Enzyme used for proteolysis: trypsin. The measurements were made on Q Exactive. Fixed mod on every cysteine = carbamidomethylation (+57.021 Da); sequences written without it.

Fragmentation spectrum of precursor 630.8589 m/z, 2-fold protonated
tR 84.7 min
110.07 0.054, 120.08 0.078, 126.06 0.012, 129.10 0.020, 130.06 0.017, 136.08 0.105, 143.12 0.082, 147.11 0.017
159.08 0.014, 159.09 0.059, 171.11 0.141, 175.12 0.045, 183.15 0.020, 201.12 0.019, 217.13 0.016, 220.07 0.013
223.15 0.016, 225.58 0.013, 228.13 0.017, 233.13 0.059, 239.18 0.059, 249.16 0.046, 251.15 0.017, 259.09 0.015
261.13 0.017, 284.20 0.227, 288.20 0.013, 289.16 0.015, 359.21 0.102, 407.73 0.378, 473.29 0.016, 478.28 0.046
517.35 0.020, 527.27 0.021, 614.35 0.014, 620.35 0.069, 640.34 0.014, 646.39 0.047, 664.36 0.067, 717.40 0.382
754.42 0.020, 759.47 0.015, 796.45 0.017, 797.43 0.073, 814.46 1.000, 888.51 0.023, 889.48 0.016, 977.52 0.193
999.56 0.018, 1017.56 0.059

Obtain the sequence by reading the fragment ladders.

The neutral mass of the precursor (m/z 630.8589, 2+) is 1259.703 Da.

y ions, from the C-terminus, starting at water plus a proton (19.018):
y1 175.12: +156.10 = R
y2 288.20: +113.08 = L/I
y4 473.29: +185.09 = a gap that may be A + N, or G + Q (this step gives no order)
y5 620.35: +147.06 = F
y6 717.40: +97.05 = P
y7 814.46: +97.06 = P
y8 977.52: +163.06 = Y
Difference between MH+ and the last y ion: 283.19 = a gap, not read here

Beginning at a proton (1.007), read the b ions from the N-terminus:
b2 171.11: +170.10 = a gap that may be A + V, or G + L/I (this step gives no order)
b3 284.20: +113.09 = L/I

These singly charged ions give only part of the sequence: <gap 170.10>LYPPF<gap 185.09>LR. Each L may be isoleucine.

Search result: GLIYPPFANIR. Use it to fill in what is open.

- GL: calculated 170.106, observed 170.10
- AN: calculated 185.080, observed 185.09
Peptide mass: 1259.703 Da (calculated).

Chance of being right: 99%
Annotated peaks: 175.12 y1+ | 288.20 y2+ | 473.29 y4+ | 620.35 y5+ | 717.40 y6+ | 359.21 y6++ | 814.46 y7+ | 407.73 y7++ | 977.52 y8+ | 171.11 b2+ | 284.20 b3+ | 797.43 y7-NH3+ | 143.12 a2+ | 228.13 int(NI) | 233.13 int(YP-CO) | 261.13 int(YP) | 640.34 int(PPFANI) | 120.08 F immonium | 136.08 Y immonium